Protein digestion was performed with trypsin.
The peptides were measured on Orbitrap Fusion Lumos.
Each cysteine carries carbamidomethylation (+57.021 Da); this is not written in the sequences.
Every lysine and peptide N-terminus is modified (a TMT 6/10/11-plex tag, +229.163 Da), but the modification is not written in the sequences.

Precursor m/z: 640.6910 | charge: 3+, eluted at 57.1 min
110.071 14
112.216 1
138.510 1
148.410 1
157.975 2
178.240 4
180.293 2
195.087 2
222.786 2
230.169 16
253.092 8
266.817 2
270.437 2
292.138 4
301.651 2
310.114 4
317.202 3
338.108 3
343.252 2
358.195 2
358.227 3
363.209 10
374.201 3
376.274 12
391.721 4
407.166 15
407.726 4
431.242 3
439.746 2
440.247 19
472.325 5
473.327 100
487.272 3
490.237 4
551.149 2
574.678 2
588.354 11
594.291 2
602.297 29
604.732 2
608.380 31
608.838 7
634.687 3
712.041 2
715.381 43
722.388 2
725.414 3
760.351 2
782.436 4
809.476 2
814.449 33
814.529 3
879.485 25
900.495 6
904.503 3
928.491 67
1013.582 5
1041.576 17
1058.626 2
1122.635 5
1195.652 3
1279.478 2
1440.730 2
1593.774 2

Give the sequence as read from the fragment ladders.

Given a precursor m/z of 640.6910 and a charge of 3+, the neutral mass equals 1919.051 Da.

y ladder from the C-terminus, baseline water + proton = 19.018:
y1 376.274: +357.256 = K(+229.16)
y2 473.327: +97.053 = P
y3 588.354: +115.027 = D
y4 725.414: +137.060 = H
y5 782.436: +57.022 = G
y6 879.485: +97.049 = P
From the end of the y ladder to the whole peptide (MH+): 1040.57 = a gap, left open

b ions, from the N-terminus, starting at a proton (1.007):
b1 358.227: +357.220 = Q with the terminal +229.16
b2 487.272: +129.045 = E
b3 602.297: +115.025 = D
b4 715.381: +113.084 = L/I
b5 814.449: +99.068 = V
b6 928.491: +114.042 = N
b7 1041.576: +113.085 = L/I
b9 1195.652: +154.076 = a gap consistent with G + P

Assigned peptide QEDLVNIPGHDPK, theoretical mass 1919.052 Da. The steps do not tell L from I, so the letters chosen there are not shown by the ladders.

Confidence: secure, 99%
Explained peaks: imm. H at 110.071; int. GH at 195.087; tag ion at 230.169; int. HD at 253.092; int. PGH at 292.138; int. GHD at 310.114; b1 at 358.227; y4^2 at 363.209; y1 at 376.274; y5^2 at 391.721; int. PGHD at 407.166; y6-H2O^2 at 431.242; y6^2 at 440.247; y2 at 473.327; b2 at 487.272; y3 at 588.354; b3 at 602.297; p-H2O^3 at 634.687; b4 at 715.381; y4 at 725.414; y5 at 782.436; b5 at 814.449; y6 at 879.485; a6 at 900.495; b6 at 928.491; a7 at 1013.582; b7 at 1041.576; b9 at 1195.652